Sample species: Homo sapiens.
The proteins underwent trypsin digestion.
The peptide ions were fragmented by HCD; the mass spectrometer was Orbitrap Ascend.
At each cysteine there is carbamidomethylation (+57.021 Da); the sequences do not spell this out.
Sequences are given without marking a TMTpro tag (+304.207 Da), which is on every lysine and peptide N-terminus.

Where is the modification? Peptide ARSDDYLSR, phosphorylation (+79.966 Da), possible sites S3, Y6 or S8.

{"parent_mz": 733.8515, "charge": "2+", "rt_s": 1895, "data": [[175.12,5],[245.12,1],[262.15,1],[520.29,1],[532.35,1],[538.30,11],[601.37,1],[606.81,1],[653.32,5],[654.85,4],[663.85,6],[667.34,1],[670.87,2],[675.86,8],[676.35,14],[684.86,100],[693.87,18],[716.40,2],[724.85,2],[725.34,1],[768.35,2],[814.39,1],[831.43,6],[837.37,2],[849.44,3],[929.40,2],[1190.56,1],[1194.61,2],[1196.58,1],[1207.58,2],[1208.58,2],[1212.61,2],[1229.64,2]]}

y4 at 538.30, y5 at 653.32 and b5 at 929.40 can be matched with the modification on S3, but not with it on Y6. For y4 at 538.30, y5 at 653.32 and b5 at 929.40, S3 gives a match and placement on S8 gives none. S3 carries the modification: ARS(+79.97)DDYLSR.

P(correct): 99%
Fragment matches: 175.12 -> y1 | 245.12 -> y2-NH3 | 262.15 -> y2 | 520.29 -> y4-H2O | 532.35 -> b2 | 538.30 -> y4 | 601.37 -> b3-H3PO4 | 653.32 -> y5 | 684.86 -> precursor-H3PO4(2+) | 716.40 -> b4-H3PO4 | 724.85 -> precursor-H2O(2+) | 725.34 -> precursor-NH3(2+) | 768.35 -> y6 | 814.39 -> b4 | 831.43 -> b5-H3PO4 | 837.37 -> y7-H3PO4 | 929.40 -> b5 | 1194.61 -> b8-H3PO4